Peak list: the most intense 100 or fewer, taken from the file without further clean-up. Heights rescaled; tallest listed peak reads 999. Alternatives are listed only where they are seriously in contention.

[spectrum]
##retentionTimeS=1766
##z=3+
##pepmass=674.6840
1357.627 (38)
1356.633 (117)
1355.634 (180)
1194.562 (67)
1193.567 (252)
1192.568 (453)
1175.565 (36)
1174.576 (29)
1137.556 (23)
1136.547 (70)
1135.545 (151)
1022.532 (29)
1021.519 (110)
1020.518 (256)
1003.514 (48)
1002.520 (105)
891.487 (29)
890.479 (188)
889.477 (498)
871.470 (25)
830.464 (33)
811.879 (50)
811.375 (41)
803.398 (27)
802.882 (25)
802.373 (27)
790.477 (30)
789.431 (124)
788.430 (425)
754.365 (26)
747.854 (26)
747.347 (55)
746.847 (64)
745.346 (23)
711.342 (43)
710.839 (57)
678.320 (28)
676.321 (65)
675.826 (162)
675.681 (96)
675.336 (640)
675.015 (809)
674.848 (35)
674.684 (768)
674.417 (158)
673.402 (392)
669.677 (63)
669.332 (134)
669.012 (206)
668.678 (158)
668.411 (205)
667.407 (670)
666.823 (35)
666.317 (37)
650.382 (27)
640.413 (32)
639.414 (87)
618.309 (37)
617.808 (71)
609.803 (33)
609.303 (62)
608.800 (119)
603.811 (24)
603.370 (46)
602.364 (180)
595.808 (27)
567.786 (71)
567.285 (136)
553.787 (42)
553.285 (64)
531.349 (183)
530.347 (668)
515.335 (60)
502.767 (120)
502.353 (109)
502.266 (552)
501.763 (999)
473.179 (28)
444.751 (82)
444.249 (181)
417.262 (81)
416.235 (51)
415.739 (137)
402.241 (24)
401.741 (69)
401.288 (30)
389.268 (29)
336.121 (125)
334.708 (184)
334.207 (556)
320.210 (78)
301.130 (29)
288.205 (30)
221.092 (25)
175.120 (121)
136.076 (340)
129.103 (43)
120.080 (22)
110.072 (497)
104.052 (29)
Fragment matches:
y1 +R: 175.120
y2 +I: 288.205
y3 +L: 401.288
y4 +N: 515.335
y5 +S: 602.364
y7 +DA: 788.430
y8 +T: 889.477
y9 +M: 1020.518
y10 +D: 1135.545
y11 +G: 1192.568
y12 +Y: 1355.634
y12(2+): 678.320
y13(2+) +H: 746.847
y14(2+) +L: 803.398
b3 +RFI: 417.262
b4 +L: 530.347
b5 +H: 667.407
b5(2+): 334.207
b6 +Y: 830.464
b6(2+): 415.739
b7(2+) +G: 444.249
b8 +D: 1002.520
b8(2+): 501.763
b9(2+) +M: 567.285
b10(2+) +T: 617.808
b12(2+) +DA: 710.839
b14(2+) +SN: 811.375
y8-18: 871.470
b5-17: 650.382
b10-18(2+): 608.800
b11-18(2+): 666.317
b13-18(2+): 745.346
b14-18(2+): 802.373
a3: 389.268
a4: 502.353
a5: 639.414
precursor-18(3+): 668.678
precursor(3+): 674.684
YG internal: 221.092
HY internal: 301.130
YGD internal: 336.121
HYGD internal: 473.179
M immonium: 104.052
H immonium: 110.072
F immonium: 120.080
Y immonium: 136.076
b5(2+) iso1: 334.708
b7(2+) iso1: 444.751
b8(2+) iso1: 502.266
b8(2+) iso2: 502.767
b4 iso1: 531.349
b9(2+) iso1: 567.786
y5 iso1: 603.370
b10-18(2+) iso1: 609.303
b10-18(2+) iso2: 609.803
b10(2+) iso1: 618.309
a5 iso1: 640.413
b11-18(2+) iso1: 666.823
b5 iso1: 668.411
precursor-18(3+) iso1: 669.012
precursor(3+) iso1: 675.015
b12(2+) iso1: 711.342
y13(2+) iso1: 747.347
y13(2+) iso2: 747.854
y7 iso1: 789.431
b14-18(2+) iso1: 802.882
b14(2+) iso1: 811.879
y8 iso1: 890.479
y8 iso2: 891.487
y9 iso1: 1021.519
y10 iso1: 1136.547
y10 iso2: 1137.556
y11 iso1: 1193.567
y11 iso2: 1194.562
y12 iso1: 1356.633
y12 iso2: 1357.627
Best match: RFILHYGDMTDASNLIR
ID confidence: high
Modified residues: none | Mass error: +7.4 ppm | Matched intensity: 84% | Bond coverage: 13 of 16 | Species: Nitratidesulfovibrio vulgaris | Measured neutral mass: 2021.030 Da | Residues whose order the peaks leave open: R1-I3, D11-A12

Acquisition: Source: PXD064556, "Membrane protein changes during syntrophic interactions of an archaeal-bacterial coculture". The study's record names Nitratidesulfovibrio vulgaris str. Hildenborough and Methanococcus maripaludis S2. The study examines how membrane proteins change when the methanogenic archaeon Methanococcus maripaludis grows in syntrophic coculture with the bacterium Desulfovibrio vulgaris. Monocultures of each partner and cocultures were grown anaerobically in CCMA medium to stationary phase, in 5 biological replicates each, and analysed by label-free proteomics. Conditions of this sample: material: whole cells; medium: CCMA medium, anaerobic, 37 °C; time: stationary phase. Digestion of the proteins employed trypsin. Mass spectrometer: Orbitrap Exploris 480. Fragmentation method: HCD.